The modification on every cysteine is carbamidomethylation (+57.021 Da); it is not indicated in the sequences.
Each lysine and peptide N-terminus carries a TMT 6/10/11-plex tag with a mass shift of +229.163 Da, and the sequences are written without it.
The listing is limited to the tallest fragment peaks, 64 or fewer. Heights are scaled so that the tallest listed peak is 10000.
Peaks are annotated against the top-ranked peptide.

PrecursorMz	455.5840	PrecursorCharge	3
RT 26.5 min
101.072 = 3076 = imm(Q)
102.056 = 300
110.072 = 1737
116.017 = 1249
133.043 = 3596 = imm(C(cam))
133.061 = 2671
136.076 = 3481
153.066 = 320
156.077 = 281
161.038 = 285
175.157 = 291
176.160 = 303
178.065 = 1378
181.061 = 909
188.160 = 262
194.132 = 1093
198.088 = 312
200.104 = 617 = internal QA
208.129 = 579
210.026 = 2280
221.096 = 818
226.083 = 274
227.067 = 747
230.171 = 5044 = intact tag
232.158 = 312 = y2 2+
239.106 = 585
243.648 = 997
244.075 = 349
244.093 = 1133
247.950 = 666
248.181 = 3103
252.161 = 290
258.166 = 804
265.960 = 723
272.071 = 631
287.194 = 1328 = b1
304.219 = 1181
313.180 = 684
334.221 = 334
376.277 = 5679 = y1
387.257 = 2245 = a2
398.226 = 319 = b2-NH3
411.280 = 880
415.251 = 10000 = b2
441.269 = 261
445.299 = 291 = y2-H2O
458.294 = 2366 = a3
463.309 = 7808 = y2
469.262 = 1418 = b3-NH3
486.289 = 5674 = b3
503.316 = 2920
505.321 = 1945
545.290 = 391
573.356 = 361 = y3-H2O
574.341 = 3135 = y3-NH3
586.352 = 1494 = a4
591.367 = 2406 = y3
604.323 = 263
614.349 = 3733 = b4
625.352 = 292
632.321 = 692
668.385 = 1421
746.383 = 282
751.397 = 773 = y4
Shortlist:
1. GQAQCQSK | firm, 99%
Mods: only the fixed ones | Elemental formula: C50[13C]8H99N15[15N]2O18S | Theoretical neutral mass: 1363.7284 Da | Mass error: +1.3 ppm | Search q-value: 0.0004 | Residues the ladder does not order: none

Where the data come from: Protein digestion was performed with trypsin. What were the spectra measured on? Q Exactive HF.